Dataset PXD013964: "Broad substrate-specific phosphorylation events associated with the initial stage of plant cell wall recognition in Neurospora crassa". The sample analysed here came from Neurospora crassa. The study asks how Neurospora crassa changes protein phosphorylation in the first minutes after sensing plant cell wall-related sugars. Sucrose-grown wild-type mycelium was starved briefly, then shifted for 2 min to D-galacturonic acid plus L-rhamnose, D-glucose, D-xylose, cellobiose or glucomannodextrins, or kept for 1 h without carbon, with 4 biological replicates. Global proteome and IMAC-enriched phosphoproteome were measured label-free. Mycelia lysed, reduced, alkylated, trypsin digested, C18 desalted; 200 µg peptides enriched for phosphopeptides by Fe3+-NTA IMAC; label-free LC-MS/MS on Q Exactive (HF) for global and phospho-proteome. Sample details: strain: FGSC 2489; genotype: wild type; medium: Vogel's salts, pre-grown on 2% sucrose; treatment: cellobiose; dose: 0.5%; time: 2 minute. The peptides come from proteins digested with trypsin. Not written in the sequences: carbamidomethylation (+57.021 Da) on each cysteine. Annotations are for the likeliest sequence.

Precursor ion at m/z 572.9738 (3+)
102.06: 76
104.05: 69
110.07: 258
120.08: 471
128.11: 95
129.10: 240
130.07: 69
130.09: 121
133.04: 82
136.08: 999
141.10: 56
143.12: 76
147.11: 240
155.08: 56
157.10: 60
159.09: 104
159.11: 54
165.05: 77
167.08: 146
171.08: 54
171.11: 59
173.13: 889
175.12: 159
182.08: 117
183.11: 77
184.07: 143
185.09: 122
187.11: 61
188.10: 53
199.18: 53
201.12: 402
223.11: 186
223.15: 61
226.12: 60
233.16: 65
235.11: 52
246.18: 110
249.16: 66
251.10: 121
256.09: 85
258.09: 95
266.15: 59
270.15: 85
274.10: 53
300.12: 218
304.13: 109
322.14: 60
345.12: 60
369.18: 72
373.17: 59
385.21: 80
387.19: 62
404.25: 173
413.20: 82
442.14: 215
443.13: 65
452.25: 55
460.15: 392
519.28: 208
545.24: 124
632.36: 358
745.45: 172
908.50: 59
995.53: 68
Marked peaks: 147.11 y1 +K, 246.18 y2 +V, 159.11 y3++ +A, 404.25 y4 +S, 519.28 y5 +D, 632.36 y6 +I, 745.45 y7 +I, 908.50 y8 +Y, 995.53 y9 +S, 201.12 b2 +SI, 129.10 y1-H2O, 130.09 y1-NH3, 183.11 b2-H2O, 173.13 a2, 143.12 AV-CO internal, 171.11 AV internal, 223.11 SY-CO internal, 235.11 YA internal, 251.10 SY internal, 256.09 DSA-H2O internal, 274.10 DSA internal, 304.13 SYA-H2O internal, 322.14 SYA internal, 373.17 DSAV internal, 387.19 IDSA internal, 136.08 imm(Y)
Best match: SIVTSYASYIIDSAVK
Probability correct: 0.99
Modifications: none
Chemical formula: C78H125N17O26
Error: +0.8 ppm
Share of listed intensity explained: 55%
Backbone bonds with an ion: 10 of 15
Order not shown by the fragments: S1-I2, V3-A7